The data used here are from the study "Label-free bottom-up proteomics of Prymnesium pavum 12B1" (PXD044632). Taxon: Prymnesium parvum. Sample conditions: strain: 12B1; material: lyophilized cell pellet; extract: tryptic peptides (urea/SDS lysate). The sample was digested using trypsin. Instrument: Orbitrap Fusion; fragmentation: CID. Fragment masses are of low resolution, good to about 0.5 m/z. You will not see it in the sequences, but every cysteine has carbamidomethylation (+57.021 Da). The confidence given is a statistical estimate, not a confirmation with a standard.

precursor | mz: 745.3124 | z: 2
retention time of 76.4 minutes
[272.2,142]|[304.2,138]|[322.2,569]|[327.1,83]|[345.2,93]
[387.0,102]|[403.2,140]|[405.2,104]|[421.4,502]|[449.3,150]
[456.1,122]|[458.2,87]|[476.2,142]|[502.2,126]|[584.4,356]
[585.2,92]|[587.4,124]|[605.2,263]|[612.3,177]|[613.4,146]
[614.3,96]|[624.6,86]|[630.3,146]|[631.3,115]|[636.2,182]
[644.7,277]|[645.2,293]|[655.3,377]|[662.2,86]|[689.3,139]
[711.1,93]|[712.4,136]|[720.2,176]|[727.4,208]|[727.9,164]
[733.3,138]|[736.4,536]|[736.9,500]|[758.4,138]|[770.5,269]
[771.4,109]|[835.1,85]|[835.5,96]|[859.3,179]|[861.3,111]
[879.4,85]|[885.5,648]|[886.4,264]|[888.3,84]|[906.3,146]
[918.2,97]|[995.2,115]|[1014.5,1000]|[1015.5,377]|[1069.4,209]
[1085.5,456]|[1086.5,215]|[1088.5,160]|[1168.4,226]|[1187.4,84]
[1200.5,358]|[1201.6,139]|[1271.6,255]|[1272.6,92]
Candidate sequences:
  MSADAEDDAYVFR (confidence 0.99)
Molecular formula: C63H92N16O24S
Precursor error: -5.9 ppm
Intensity explained: 61%
Bonds covered: 10 of 12
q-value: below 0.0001
Source protein: Uncharacterized protein (AB1Y20_000377, A0AB34K664)
Protein positions: 108-120
Species: Prymnesium parvum
Residues whose order the peaks leave open: M1-S2, F12-R13
Ion assignments:
[272.2,142] <n/a>|[304.2,138] <y2-H2O>|[322.2,569] <y2>|[327.1,83] <n/a>|[345.2,93] <n/a>
[387.0,102] <n/a>|[403.2,140] <n/a>|[405.2,104] <b4>|[421.4,502] <y3>|[449.3,150] <n/a>
[456.1,122] <n/a>|[458.2,87] <b5-H2O>|[476.2,142] <b5>|[502.2,126] <n/a>|[584.4,356] <y4>
[585.2,92] <y4 iso1>|[587.4,124] <n/a>|[605.2,263] <b6>|[612.3,177] <n/a>|[613.4,146] <n/a>
[614.3,96] <n/a>|[624.6,86] <n/a>|[630.3,146] <n/a>|[631.3,115] <n/a>|[636.2,182] <n/a>
[644.7,277] <n/a>|[645.2,293] <n/a>|[655.3,377] <y5>|[662.2,86] <n/a>|[689.3,139] <n/a>
[711.1,93] <n/a>|[712.4,136] <n/a>|[720.2,176] <b7>|[727.4,208] <n/a>|[727.9,164] <n/a>
[733.3,138] <n/a>|[736.4,536] <prec-H2O²⁺>|[736.9,500] <n/a>|[758.4,138] <n/a>|[770.5,269] <y6>
[771.4,109] <y6 iso1>|[835.1,85] <n/a>|[835.5,96] <n/a>|[859.3,179] <n/a>|[861.3,111] <n/a>
[879.4,85] <n/a>|[885.5,648] <y7>|[886.4,264] <y7 iso1>|[888.3,84] <b9-H2O>|[906.3,146] <b9>
[918.2,97] <n/a>|[995.2,115] <n/a>|[1014.5,1000] <y8>|[1015.5,377] <y8 iso1>|[1069.4,209] <b10>
[1085.5,456] <y9>|[1086.5,215] <y9 iso1>|[1088.5,160] <n/a>|[1168.4,226] <b11>|[1187.4,84] <n/a>
[1200.5,358] <y10>|[1201.6,139] <y10 iso1>|[1271.6,255] <y11>|[1272.6,92] <y11 iso1>